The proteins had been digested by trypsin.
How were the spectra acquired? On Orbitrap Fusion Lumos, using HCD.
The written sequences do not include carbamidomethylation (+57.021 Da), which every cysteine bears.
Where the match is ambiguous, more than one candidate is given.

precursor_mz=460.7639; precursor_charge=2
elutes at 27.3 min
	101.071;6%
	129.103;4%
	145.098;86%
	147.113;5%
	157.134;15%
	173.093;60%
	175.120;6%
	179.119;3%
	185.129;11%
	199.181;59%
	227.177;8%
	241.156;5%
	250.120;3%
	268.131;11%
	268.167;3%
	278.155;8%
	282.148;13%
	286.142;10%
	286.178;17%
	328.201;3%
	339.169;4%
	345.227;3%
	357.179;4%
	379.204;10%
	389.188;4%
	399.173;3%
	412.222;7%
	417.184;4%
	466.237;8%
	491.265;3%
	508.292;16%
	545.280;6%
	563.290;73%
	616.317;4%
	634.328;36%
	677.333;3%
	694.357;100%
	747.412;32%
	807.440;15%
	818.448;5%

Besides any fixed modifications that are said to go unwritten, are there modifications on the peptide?
No, there is none to report.

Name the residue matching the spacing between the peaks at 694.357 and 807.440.
Difference 113.083, in line with leucine or isoleucine (L/I) (residue mass 113.084).

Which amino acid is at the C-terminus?
Arginine, i.e. R.

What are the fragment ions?
y1+ = 175.120 | y3+ = 345.227 | y4+ = 508.292 | y6+ = 694.357 | y7+ = 807.440 | b2+ = 227.177 | y3-NH3+ = 328.201 | y4-NH3+ = 491.265 | y6-NH3+ = 677.333 | y6-NH3++ = 339.169 | a2+ = 199.181

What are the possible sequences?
{"LIGEYGLR": 0.99}